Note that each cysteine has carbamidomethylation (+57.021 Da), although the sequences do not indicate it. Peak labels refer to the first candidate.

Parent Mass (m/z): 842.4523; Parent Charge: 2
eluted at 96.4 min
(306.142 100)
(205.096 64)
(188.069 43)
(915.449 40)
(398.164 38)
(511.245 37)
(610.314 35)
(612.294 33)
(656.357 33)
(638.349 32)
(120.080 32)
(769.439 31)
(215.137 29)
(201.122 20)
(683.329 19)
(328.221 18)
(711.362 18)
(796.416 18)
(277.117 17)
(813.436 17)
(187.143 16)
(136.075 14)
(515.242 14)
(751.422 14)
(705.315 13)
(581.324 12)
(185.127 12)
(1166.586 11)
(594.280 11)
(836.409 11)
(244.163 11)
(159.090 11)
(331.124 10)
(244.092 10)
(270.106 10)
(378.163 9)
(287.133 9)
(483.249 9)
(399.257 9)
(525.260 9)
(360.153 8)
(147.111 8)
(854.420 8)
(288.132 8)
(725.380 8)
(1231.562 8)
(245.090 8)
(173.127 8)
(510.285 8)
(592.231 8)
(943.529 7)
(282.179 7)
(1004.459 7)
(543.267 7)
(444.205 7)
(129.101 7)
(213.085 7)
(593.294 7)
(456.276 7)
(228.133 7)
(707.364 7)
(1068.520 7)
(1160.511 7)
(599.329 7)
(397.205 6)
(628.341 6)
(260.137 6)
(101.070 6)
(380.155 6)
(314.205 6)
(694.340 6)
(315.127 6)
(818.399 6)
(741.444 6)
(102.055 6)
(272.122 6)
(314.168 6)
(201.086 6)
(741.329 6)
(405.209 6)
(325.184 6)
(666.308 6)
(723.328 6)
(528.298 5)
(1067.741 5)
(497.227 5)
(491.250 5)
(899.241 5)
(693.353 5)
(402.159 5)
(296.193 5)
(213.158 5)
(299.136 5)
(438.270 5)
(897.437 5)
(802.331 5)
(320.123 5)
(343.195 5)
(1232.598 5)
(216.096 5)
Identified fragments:
m/z 101.070: Imm-Q
m/z 102.055: Imm-E
m/z 159.090: Imm-W
m/z 187.143: a2
m/z 205.096: y1
m/z 215.137: b2
m/z 270.106: int PDG
m/z 272.122: int AEA
m/z 288.132: y2-H2O
m/z 296.193: int IVT-H2O
m/z 306.142: y2
m/z 314.168: int LAE
m/z 314.205: int IVT
m/z 328.221: b3
m/z 398.164: int PDGQ
m/z 399.257: b4
m/z 405.209: y3
m/z 510.285: b5-H2O
m/z 511.245: int PDGQI
m/z 528.298: b5
m/z 581.324: b6-H2O
m/z 599.329: b6
m/z 610.314: int PDGQIV
m/z 628.341: y5-H2O
m/z 638.349: b7-H2O
m/z 656.357: b7
m/z 741.444: a8
m/z 751.422: b8-H2O
m/z 769.439: b8
m/z 818.399: y7
m/z 897.437: y8-H2O
m/z 915.449: y8
m/z 1068.520: y10-NH3
m/z 1166.586: b12
Peptide: TLLAEAGIPDGQIVTW [confident, 99%]
Modifications: none; Error: +1.3 ppm; Explained intensity: 50%; Observed mass: 1682.890 Da; Termini: one end was not made by the enzyme

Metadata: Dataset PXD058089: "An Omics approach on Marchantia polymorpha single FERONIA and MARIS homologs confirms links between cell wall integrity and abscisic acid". Species of origin: Marchantia polymorpha. Recorded for this sample: run type: fraction series; material: thallus with rhizoids; pooled conditions: Tak-1, Tak-2, Mpfer-1, Mpmri-1; extract: strong cation exchange fractionation; fraction: SCX fraction 5. Peptides were produced with trypsin as the protease. Instrument: Q Exactive Plus, HCD.